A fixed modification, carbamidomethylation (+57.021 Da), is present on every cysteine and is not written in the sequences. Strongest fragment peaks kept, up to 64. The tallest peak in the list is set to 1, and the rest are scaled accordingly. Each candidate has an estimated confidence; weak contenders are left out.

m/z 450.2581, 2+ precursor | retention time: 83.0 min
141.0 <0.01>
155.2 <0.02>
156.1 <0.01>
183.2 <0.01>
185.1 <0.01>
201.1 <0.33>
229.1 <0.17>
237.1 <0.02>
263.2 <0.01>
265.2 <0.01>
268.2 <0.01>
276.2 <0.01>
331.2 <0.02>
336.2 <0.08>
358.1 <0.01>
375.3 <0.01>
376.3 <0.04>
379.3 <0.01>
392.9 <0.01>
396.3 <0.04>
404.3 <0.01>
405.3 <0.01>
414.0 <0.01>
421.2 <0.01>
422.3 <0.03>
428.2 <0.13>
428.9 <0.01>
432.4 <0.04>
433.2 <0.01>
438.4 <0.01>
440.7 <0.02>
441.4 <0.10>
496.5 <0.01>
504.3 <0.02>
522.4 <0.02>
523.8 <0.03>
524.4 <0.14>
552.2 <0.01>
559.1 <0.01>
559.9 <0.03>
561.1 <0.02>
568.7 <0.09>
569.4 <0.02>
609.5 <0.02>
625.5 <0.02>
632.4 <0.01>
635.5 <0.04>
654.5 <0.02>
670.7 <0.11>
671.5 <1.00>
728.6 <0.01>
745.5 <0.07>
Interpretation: DIFQQLK(+8) - 99%
Modifications: a heavy SILAC label on K7 | Chemical formula: C35[13C]6H66N8[15N]2O12 | Theoretical neutral mass: 898.5004 Da | Precursor error: +1.4 ppm | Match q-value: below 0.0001 | Source protein: RNA pseudouridylate synthase (NWMN_1742, A0A0H3K905) | Protein positions: 16-22 | Measured neutral mass: 898.502 Da | Residues whose order the peaks leave open: D1-I2, Q5-L6
Peaks accounted for:
- 201.1: a2
- 229.1: b2
- 336.2: y5++
- 376.3: b3
- 396.3: y3
- 441.4: prec-H2O++
- 524.4: y4
- 654.5: y5-NH3
- 671.5: y5
- 745.5: b6

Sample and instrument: Organism: Staphylococcus aureus subsp. aureus str. Newman. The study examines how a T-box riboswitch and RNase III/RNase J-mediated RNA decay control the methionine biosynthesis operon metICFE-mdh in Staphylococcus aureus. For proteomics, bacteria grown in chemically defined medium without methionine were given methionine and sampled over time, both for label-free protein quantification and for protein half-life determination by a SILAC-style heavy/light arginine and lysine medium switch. Proteolysis was carried out with trypsin. Ions fragmented via CID. MS2 resolution: low (0.5 m/z tolerance).